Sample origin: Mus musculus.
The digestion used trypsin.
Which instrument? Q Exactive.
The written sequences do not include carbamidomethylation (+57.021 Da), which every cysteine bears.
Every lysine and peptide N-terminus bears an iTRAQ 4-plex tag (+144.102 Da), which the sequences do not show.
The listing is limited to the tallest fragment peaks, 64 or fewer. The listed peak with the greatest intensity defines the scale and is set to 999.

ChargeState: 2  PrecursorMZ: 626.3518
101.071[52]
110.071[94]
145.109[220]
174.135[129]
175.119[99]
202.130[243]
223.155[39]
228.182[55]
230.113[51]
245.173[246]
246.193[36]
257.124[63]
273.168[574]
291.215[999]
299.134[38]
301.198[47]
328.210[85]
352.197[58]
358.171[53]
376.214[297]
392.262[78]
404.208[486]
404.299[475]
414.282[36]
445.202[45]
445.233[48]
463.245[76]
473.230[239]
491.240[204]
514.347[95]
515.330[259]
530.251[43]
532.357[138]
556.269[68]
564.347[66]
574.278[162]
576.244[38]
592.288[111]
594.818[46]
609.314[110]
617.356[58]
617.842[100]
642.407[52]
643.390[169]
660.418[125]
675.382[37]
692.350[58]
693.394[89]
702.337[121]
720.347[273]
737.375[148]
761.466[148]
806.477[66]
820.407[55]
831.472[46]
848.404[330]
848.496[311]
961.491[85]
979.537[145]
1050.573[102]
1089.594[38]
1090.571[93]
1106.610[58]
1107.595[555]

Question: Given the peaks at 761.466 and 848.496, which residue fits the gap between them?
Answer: With a residue mass of 87.032, serine (S) matches the gap of 87.030.

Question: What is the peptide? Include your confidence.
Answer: {"GAMSTQQIK": "very strong, 99%"}

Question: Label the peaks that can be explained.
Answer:
y(1): 291.215
b(2): 273.168
b(3): 404.208
y(2): 404.299
b(7): 848.404
y(6): 848.496
a(3): 376.214
b(6): 720.347
y(3)-NH3: 515.330
a(2): 245.173
b(1): 202.130
b(4)-H2O: 473.230
intact tag: 145.109
b(4): 491.240
y(4)-NH3: 643.390
b(5)-H2O: 574.278
y(5): 761.466
y(7): 979.537
y(3): 532.357
a(1): 174.135
y(4): 660.418
b(6)-H2O: 702.337
b(5): 592.288
y(8): 1050.573
prec-NH3++: 617.842
y(3)-H2O: 514.347
b(8): 961.491
a(4): 463.245
internal QQ: 257.124
a(6): 692.350
a(7): 820.407
internal TQQ: 358.171
imm Q: 101.071
y(4)-H2O: 642.407
internal TQ: 230.113
y(6)-NH3: 831.472
internal STQQ: 445.202

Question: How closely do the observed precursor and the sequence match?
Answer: Expected m/z 626.3521; deviation -0.5 ppm.

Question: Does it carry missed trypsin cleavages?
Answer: None.

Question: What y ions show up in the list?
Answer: y1, y2, y3, y4, y5, y6, y7 and y8.

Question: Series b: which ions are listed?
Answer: b1, b2, b3, b4, b5, b6, b7 and b8.